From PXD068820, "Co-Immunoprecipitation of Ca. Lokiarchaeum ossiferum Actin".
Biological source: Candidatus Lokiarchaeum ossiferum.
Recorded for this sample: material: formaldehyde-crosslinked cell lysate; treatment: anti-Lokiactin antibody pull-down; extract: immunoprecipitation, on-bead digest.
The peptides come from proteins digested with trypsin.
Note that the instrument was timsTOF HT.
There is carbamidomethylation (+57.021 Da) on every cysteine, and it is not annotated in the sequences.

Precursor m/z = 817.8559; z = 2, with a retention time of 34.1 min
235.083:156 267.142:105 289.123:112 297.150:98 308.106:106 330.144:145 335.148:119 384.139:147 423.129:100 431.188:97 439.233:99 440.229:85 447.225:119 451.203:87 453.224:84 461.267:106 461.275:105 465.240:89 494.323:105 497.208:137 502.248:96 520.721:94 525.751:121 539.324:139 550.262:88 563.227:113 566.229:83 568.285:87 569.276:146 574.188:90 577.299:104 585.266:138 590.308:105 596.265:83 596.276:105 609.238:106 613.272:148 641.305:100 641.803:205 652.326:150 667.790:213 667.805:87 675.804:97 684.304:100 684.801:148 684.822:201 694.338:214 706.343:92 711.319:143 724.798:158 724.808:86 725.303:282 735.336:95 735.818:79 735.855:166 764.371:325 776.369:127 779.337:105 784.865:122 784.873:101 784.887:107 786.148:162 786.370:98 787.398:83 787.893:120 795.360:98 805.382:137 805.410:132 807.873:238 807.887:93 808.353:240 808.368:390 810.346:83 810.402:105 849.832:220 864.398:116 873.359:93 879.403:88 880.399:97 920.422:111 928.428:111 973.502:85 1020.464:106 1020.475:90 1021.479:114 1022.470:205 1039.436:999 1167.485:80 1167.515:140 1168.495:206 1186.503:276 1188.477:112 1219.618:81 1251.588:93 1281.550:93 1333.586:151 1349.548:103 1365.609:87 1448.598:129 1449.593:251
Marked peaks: 461.275 [y4] | 590.308 [y5] | 764.371 [y7] | 879.403 [y8] | 1039.436 [y9] | 1186.503 [y10] | 1333.586 [y11] | 1448.598 [y12] | 724.808 [y12 2+] | 596.276 [b5] | 1168.495 [y10-H2O] | 431.188 [b4-H2O] | 880.399 [y8 iso1]
Plausible peptides:
1. SVDFFCDSSEEGKK	99%
Molecular formula: C69H103N17O27S; Theoretical neutral mass: 1633.6930 Da; Precursor error: +2.6 ppm; Intensity explained: 20%; Backbone bonds with an ion: 8 of 13; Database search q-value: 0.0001; From protein: threonine--tRNA ligase (NEF87_001418, A0ABY6HNP2); Location: 205-218; Organism: Candidatus Lokiarchaeum; Order not shown by the fragments: S1-V2, E11-K14